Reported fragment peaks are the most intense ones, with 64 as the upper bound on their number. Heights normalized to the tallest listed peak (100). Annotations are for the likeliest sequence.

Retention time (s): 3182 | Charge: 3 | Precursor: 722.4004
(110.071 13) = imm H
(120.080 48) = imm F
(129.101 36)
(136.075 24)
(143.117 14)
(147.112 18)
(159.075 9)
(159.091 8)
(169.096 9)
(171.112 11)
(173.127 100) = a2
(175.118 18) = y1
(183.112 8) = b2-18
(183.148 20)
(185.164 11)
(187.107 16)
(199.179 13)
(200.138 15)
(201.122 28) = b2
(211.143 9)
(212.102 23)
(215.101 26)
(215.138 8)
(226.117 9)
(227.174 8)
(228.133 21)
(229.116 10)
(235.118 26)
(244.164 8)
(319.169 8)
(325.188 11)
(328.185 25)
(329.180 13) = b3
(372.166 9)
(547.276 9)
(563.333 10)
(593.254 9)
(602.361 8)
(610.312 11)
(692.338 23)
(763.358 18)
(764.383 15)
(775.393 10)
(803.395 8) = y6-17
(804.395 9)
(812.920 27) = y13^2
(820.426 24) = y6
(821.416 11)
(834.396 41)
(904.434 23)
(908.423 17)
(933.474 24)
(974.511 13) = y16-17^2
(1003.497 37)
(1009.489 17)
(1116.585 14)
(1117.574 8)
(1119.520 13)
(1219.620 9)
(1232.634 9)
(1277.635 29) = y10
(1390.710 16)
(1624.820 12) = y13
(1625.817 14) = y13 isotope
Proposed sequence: TVQVIPHITNEIQEFIQR, 0.90
Mods: none; Formula: C97H157N27O29; Theoretical neutral mass: 2164.1641 Da; Precursor mass error: +7.1 ppm; Matched intensity: 32%; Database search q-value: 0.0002; Residues whose order the peaks leave open: T1-V2, V4-I5, P6-I8, T9-I12, Q13-Q17

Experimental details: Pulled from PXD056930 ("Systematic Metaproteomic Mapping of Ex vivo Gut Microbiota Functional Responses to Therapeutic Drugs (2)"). Conditions of this sample: organism: human gut metagenome; material: feces (ex vivo cultured gut microbiota). Protease: trypsin. Spectra were recorded on Orbitrap Exploris 480 using HCD fragmentation.